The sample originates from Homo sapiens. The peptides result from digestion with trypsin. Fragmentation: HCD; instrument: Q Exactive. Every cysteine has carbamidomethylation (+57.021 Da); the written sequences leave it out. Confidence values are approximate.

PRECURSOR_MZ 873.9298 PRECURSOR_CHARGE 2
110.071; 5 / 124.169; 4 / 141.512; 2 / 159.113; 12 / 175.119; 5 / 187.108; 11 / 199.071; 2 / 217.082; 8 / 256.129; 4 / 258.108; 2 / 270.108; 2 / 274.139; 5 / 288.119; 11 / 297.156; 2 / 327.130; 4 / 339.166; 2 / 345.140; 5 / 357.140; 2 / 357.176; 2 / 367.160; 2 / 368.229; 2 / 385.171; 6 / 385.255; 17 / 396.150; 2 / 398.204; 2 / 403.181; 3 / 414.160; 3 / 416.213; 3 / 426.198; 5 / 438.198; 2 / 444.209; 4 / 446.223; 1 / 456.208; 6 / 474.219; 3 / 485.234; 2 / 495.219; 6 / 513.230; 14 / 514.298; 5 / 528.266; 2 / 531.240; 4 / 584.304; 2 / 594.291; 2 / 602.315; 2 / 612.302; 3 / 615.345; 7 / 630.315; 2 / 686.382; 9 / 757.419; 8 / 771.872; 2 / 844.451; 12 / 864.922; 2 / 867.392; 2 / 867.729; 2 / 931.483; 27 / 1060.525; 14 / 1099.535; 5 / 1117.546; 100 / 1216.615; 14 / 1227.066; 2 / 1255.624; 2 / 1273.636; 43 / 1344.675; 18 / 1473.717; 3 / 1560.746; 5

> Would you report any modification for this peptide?
No, nothing to report.

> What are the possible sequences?
SVSEAGVGESSAATEPIR
Match confidence: very high, 99%
Lower-ranked matches: -

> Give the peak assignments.
| m/z | ion |
|---|---|
| 159.113 | a2+ |
| 175.119 | y1+ |
| 187.108 | b2+ |
| 199.071 | internal SE-H2O |
| 217.082 | internal SE |
| 256.129 | b3-H2O+ |
| 258.108 | internal EAG |
| 270.108 | internal SEA-H2O |
| 274.139 | b3+ |
| 288.119 | internal SEA |
| 345.140 | internal SEAG |
| 357.176 | internal EAGV |
| 368.229 | y3-NH3+ |
| 385.171 | b4-H2O+ |
| 385.255 | y3+ |
| 403.181 | b4+ |
| 446.223 | a5+ |
| 456.208 | b5-H2O+ |
| 474.219 | b5+ |
| 513.230 | b6-H2O+ |
| 514.298 | y4+ |
| 531.240 | b6+ |
| 602.315 | a7+ |
| 612.302 | b7-H2O+ |
| 615.345 | y5+ |
| 630.315 | b7+ |
| 686.382 | y6+ |
| 757.419 | y7+ |
| 771.872 | y16-H2O++ |
| 844.451 | y8+ |
| 864.922 | parent-H2O++ |
| 931.483 | y9+ |
| 1060.525 | y10+ |
| 1099.535 | y11-H2O+ |
| 1117.546 | y11+ |
| 1216.615 | y12+ |
| 1255.624 | y13-H2O+ |
| 1273.636 | y13+ |
| 1344.675 | y14+ |
| 1473.717 | y15+ |
| 1560.746 | y16+ |

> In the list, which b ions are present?
b2, b3, b4, b5, b6 and b7.

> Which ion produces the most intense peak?
Identity of m/z 1117.546: y11+ - the last 11 residues (GESSAATEPIR), charge 1+.

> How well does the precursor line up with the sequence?
From the calculated m/z, 873.9289, an error of +1.1 ppm follows.